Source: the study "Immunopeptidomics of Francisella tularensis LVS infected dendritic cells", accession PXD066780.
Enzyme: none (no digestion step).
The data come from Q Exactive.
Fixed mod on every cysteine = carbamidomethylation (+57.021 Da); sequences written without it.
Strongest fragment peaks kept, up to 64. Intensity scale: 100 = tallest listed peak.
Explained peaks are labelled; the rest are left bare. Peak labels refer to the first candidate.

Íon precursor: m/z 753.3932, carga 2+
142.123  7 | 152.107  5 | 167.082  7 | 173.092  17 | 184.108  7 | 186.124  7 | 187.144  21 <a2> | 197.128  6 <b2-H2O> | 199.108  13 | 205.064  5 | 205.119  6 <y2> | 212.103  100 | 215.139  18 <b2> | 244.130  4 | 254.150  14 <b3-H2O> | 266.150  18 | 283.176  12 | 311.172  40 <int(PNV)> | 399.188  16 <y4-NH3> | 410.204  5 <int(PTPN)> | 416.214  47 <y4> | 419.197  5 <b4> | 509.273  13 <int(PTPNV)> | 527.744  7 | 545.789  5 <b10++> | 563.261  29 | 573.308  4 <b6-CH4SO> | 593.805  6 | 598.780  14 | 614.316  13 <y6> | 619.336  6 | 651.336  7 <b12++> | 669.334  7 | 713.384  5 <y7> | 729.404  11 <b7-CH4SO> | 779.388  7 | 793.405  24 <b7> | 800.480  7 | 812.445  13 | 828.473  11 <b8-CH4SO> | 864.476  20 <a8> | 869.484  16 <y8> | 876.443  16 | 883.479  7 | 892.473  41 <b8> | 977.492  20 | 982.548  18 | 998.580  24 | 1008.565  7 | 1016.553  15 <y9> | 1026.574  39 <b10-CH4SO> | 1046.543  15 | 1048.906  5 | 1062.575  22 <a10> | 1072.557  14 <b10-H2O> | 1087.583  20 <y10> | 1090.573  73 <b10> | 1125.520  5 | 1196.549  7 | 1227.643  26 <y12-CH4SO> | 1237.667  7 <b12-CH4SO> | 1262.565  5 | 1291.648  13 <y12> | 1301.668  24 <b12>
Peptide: LTGM(+15.99)AFRVPTPNVS, secure
Modifications: oxidation on M4 | Chemical formula: C66H108N18O20S | Monoisotopic mass: 1504.7708 Da | Mass error: +0.7 ppm | Matched intensity: 58% | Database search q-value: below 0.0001 | Neutral mass: 1504.772 Da | Order taken from the database: L1-T2, G3-M4, P9-T10, P11-N12, V13-S14